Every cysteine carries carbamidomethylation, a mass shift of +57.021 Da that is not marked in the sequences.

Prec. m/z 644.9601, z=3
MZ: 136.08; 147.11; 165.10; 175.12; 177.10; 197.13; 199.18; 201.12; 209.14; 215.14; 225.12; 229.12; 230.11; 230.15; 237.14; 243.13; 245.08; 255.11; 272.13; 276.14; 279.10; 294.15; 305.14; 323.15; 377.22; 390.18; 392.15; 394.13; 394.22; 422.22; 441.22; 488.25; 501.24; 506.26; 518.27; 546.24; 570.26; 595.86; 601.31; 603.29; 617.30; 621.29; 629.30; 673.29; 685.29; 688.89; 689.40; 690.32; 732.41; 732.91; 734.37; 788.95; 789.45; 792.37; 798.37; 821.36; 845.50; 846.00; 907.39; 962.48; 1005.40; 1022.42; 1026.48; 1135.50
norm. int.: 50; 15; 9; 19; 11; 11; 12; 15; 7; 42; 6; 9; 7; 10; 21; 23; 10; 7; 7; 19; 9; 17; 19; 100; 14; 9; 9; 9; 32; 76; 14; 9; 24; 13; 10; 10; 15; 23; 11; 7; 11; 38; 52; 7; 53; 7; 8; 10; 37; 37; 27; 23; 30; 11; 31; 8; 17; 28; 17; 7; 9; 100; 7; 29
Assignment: DRTQQYDDLIDEFM(ox)K [very strong, 99%]
Modified residues: oxidation on M14
Chemical formula: C82H125N21O31S
Calculated mass: 1931.8571 Da
Precursor error: +0.7 ppm
Cleavages seen: 12 of 14
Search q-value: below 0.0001
Protein's organism: Homo sapiens
Identified fragments:
136.08 → imm. Y
147.11 → y1
230.15 → y2-CH4SO
255.11 → b2-NH3
272.13 → b2
294.15 → y2
377.22 → y3-CH4SO
392.15 → internal DEF
394.13 → internal YDD
441.22 → y3
501.24 → b4
506.26 → y4-CH4SO
570.26 → y4
601.31 → a5
621.29 → y5-CH4SO
629.30 → b5
685.29 → y5
734.37 → y6-CH4SO
792.37 → b6
798.37 → y6
907.39 → b7
962.48 → y8-CH4SO
1005.40 → b8-NH3
1022.42 → b8
1026.48 → y8
1135.50 → b9

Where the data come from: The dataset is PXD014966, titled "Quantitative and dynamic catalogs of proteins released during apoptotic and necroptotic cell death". Origin (species): Homo sapiens. Sample conditions: time: 7 h; method: label-free. The proteins were cleaved with trypsin. Fragmentation | HCD.